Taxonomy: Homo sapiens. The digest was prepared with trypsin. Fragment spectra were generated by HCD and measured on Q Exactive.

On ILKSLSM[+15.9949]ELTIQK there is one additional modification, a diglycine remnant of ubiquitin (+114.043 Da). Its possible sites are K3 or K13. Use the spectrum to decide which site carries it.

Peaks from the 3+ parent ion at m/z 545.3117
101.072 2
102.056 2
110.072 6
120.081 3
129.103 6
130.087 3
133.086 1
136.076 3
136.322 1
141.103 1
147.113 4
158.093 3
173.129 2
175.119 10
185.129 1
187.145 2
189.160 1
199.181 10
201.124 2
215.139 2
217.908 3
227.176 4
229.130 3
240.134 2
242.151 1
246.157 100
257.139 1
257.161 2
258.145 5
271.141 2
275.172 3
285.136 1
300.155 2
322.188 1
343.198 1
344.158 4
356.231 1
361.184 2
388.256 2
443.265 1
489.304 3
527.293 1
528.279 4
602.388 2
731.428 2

The modification is on K3: ILK[+114.0429]SLSM[+15.9949]ELTIQK. Fits K3, not K13: y1 at 147.113, y2 at 275.172 and y4 at 489.304.

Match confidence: almost certain
Ions assigned:
147.113: y1
275.172: y2
388.256: y3
489.304: y4
602.388: y5
731.428: y6
227.176: b2
129.103: y1-H2O
130.087: y1-NH3
257.161: y2-H2O
258.145: y2-NH3
199.181: a2
101.072: imm. Q
102.056: imm. E